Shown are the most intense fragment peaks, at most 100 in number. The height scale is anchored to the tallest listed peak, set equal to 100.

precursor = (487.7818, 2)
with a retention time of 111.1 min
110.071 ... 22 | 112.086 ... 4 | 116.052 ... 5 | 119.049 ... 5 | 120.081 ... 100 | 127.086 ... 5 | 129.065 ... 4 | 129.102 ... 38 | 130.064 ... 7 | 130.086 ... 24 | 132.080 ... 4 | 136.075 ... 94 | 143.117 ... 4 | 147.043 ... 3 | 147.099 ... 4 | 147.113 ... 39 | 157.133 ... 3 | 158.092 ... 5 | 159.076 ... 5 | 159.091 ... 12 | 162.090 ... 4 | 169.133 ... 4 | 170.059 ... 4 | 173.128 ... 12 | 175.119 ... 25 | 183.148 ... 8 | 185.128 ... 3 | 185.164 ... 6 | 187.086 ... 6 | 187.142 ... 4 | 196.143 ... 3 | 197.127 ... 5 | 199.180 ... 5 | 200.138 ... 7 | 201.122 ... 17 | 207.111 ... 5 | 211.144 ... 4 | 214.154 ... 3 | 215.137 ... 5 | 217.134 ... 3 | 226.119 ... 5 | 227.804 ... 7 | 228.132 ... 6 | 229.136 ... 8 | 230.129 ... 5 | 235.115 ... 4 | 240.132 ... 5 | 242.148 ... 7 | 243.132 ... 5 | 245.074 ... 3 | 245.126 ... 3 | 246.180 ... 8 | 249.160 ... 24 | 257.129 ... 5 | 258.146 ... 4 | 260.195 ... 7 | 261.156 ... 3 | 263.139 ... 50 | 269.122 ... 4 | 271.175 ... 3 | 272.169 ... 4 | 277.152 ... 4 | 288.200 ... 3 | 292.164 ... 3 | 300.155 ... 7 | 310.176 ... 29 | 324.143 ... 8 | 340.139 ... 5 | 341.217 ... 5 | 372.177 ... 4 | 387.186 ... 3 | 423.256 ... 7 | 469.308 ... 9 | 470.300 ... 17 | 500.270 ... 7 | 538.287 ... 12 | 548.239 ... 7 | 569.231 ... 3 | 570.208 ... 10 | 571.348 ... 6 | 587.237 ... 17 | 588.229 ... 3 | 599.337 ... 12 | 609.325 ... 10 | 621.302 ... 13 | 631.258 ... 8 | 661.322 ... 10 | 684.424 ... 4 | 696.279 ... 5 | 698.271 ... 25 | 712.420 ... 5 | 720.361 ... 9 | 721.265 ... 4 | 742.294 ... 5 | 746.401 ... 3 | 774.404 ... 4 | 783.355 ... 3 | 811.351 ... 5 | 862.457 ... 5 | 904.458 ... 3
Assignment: KEEIVIPF [0.55]
Precursor neutral mass: 973.549 Da
Fragment assignments:
120.081 → imm F
263.139 → y2+
599.337 → b5+
500.270 → b4+
240.132 → b2-H2O+
712.420 → b6+
258.146 → b2+
684.424 → a6+
245.126 → y2-H2O+
387.186 → b3+

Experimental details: The sample was sourced from Mus musculus. The digesting enzyme was trypsin. The measurements used Orbitrap Exploris 480 as the mass spectrometer and HCD for fragmentation.